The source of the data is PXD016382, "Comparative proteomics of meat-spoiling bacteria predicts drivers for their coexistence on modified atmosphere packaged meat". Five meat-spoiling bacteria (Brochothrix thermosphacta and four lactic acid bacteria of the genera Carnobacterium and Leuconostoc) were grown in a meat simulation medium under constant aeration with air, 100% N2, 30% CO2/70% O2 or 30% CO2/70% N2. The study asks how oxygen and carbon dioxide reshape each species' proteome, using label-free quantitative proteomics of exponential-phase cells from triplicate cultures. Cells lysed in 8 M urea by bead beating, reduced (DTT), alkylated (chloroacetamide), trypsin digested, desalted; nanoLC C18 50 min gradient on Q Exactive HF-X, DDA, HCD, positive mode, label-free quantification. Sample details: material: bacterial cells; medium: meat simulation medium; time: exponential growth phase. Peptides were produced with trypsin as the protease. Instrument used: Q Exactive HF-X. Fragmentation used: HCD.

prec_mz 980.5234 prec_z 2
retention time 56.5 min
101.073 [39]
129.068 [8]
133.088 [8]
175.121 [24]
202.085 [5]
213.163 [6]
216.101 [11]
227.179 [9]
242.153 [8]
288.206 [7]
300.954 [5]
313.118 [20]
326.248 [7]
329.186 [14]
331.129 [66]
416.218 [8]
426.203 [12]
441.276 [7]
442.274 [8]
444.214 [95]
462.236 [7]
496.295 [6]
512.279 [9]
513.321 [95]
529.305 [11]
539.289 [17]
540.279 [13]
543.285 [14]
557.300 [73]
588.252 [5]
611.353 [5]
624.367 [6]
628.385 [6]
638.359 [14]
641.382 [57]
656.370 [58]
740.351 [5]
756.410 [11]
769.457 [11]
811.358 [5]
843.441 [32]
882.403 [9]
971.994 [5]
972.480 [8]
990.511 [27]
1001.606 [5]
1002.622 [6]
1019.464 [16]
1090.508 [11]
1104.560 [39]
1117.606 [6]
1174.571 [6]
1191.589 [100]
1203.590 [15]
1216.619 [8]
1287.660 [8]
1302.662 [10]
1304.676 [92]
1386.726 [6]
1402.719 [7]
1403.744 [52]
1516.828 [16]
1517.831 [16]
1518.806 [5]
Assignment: DSQLLVISNFSDQPQIR (firm)
Calculated mass: 1959.0062 Da
Precursor mass error: +13.3 ppm
Matched intensity: 85%
Organism: Leuconostoc gelidum
Residues whose order the peaks leave open: D1-Q3, P14-Q15
Identified fragments:
101.073 immonium Q
175.121 y1
202.085 internal-SN
213.163 internal-LV
216.101 internal-SQ
227.179 internal-LL
242.153 internal-QL
288.206 y2
313.118 b3-18
326.248 internal-LLV
329.186 internal-SQL
331.129 b3
416.218 a4
426.203 b4-18
442.274 internal-SQLL
444.214 b4
496.295 y4-17
513.321 y4
529.305 a5
539.289 b5-18
540.279 b5-17
557.300 b5
638.359 b6-18
641.382 y5
656.370 b6
756.410 y6
769.457 b7
843.441 y7
990.511 y8
1104.560 y9
1117.606 b10
1174.571 y10-17
1191.589 y10
1287.660 y11-17
1304.676 y11
1386.726 y12-17
1403.744 y12
1516.828 y13
1517.831 y13 isotope